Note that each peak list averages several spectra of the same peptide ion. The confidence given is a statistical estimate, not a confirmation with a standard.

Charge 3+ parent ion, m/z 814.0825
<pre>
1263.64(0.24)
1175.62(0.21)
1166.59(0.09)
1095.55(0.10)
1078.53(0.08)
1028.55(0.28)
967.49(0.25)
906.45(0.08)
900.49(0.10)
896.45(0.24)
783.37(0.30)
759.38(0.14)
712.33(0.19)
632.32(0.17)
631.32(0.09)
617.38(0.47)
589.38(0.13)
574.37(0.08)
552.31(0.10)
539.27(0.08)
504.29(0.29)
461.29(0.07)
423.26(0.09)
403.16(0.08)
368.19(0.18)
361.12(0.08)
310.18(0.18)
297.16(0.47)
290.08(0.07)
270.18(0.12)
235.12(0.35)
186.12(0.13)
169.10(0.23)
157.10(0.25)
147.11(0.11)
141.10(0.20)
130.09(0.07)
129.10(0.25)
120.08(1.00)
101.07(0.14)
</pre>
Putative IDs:
- LLPHIPADQF[+44.9851]PAQALAC[+57.0215]ELYK (prob. 99%)
Mods: nitration on F10 and carbamidomethylation on C17
Chemical formula: C111H170N28O32S
Monoisotopic mass: 2439.2257 Da
Matched intensity: 72%
Protein's organism: Escherichia coli
Annotation:
<pre>
1263.64(0.24) <y11+>
1175.62(0.21) <none>
1166.59(0.09) <y10+>
1095.55(0.10) <y9+>
1078.53(0.08) <y9-NH3+>
1028.55(0.28) <none>
967.49(0.25) <y8+>
906.45(0.08) <none>
900.49(0.10) <none>
896.45(0.24) <y7+>
783.37(0.30) <y6+>
759.38(0.14) <none>
712.33(0.19) <y5+>
632.32(0.17) <y11++>
631.32(0.09) <internal-PHIPAD>
617.38(0.47) <none>
589.38(0.13) <none>
574.37(0.08) <b5+>
552.31(0.10) <y4+>
539.27(0.08) <y9-H2O++>
504.29(0.29) <none>
461.29(0.07) <b4+>
423.26(0.09) <y3+>
403.16(0.08) <internal-C[+57.0215]EL>
368.19(0.18) <internal-PAQA>
361.12(0.08) <internal-AC[+57.0215]E>
310.18(0.18) <y2+>
297.16(0.47) <internal-PAQ>
290.08(0.07) <internal-C[+57.0215]E>
270.18(0.12) <none>
235.12(0.35) <internal-PH>
186.12(0.13) <none>
169.10(0.23) <internal-PA>
157.10(0.25) <none>
147.11(0.11) <y1+>
141.10(0.20) <internal-PA-CO>
130.09(0.07) <y1-NH3+>
129.10(0.25) <y1-H2O+>
120.08(1.00) <imm. F>
101.07(0.14) <imm. Q>
</pre>

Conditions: Species sampled: Escherichia coli. Fragmentation was carried out by HCD.